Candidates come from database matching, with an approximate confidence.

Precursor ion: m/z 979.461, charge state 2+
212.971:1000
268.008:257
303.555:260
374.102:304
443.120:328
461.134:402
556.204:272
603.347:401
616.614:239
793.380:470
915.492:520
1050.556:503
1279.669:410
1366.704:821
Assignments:
603.35: y5+
1050.56: y9+
1279.67: y11+ +TQ
1366.70: y12+ +S
374.10: b3-H2O+
461.13: b4-H2O+
Candidates:
  EDM[Oxidation]SLSTQGNYINLQTK [0.90]
Modified residues: oxidation on M3 | Calculated monoisotopic mass: 1956.9099 Da | Explained intensity: 46% | Cleavages seen: 4 of 16 | Source protein: Ras-related protein Rab (RAB29, A5PJV4) | Position in protein: 179-195 | Measured neutral mass: 1956.907 Da

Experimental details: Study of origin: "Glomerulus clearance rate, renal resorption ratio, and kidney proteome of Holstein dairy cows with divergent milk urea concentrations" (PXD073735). The sample under study is from Bos taurus. Experimental condition: strain: German Holstein; material: kidney cortex and medulla; medium: total mixed ration, 15% crude protein. Proteins were subjected to digestion with trypsin. Spectra were acquired on Q Exactive HF.